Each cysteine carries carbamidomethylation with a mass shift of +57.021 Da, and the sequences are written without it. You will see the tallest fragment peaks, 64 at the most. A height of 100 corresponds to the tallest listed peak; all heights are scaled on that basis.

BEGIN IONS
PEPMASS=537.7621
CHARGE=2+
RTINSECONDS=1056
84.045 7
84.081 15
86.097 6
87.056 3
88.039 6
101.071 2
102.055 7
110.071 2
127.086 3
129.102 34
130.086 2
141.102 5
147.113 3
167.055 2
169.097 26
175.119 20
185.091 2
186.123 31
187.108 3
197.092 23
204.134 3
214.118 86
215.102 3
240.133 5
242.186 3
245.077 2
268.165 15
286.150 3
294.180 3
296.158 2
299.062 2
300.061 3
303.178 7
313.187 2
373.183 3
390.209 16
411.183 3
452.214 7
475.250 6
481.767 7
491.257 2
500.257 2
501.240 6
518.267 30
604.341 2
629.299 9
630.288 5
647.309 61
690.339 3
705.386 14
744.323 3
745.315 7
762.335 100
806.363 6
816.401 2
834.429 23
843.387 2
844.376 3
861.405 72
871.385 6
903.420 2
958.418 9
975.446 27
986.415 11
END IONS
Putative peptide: VNVDEQSQR, probability 0.99
Modifications: none
Elemental formula: C42H71N15O18
Monoisotopic mass: 1073.5102 Da
Mass error: -0.5 ppm
Matched intensity: 72%
Protein match: Aconitate hydratase, mitochondrial (MEDL_32490, A0A8S3SJQ9)
Location: 483-491
Observed mass: 1073.510 Da
Residues whose order the peaks leave open: none
Identified fragments: [(84.05, "Imm-E-H2O"), (87.06, "Imm-N"), (88.04, "Imm-D"), (101.07, "Imm-Q"), (102.06, "Imm-E"), (175.12, "y1"), (186.12, "a2"), (187.11, "internal-VD-CO"), (197.09, "b2-NH3"), (214.12, "b2"), (215.10, "internal-VD"), (245.08, "internal-DE"), (286.15, "y2-NH3"), (296.16, "b3-NH3"), (303.18, "y2"), (313.19, "b3"), (373.18, "y3-NH3"), (390.21, "y3"), (411.18, "b4-NH3"), (500.26, "y4-H2O"), (501.24, "y4-NH3"), (518.27, "y4"), (629.30, "y5-H2O"), (630.29, "y5-NH3"), (647.31, "y5"), (744.32, "y6-H2O"), (745.32, "y6-NH3"), (762.34, "y6"), (843.39, "y7-H2O"), (844.38, "y7-NH3"), (861.41, "y7"), (958.42, "y8-NH3"), (975.45, "y8")]

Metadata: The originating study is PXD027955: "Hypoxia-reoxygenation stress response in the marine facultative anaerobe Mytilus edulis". Sample organism: Mytilus edulis. Sample conditions: material: digestive gland mitochondria; extract: phosphoprotein enrichment; treatment: hypoxia-reoxygenation (10 min anoxia, 15 min reoxygenation). The digestion used trypsin. Instrument = Q Exactive.